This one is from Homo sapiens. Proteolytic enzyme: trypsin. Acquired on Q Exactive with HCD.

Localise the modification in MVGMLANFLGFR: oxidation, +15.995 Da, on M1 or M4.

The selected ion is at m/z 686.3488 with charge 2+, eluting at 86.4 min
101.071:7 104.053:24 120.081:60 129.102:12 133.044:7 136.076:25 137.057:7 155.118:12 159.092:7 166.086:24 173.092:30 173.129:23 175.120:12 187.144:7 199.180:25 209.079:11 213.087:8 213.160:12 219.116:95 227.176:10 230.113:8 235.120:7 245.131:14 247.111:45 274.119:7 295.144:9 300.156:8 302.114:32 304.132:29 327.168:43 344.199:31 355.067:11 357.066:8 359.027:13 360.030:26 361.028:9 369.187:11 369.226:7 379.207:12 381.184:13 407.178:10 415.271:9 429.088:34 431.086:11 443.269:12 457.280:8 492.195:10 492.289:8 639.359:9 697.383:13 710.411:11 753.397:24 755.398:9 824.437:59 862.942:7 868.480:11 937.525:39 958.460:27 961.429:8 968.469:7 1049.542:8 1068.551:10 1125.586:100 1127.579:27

Agreement with b2 at 247.111, b3 at 304.132 and y10 at 1125.586 is found for M1 but not for M4. The modification is placed on M1, which gives M(ox)VGMLANFLGFR.

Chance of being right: 99%
Fragment annotation:
175.120 → y1
379.207 → y3
492.289 → y4
639.359 → y5
753.397 → y6
824.437 → y7
937.525 → y8
1068.551 → y9
1125.586 → y10
247.111 → b2
304.132 → b3
219.116 → a2
245.131 → int ML
104.053 → M immonium
120.081 → F immonium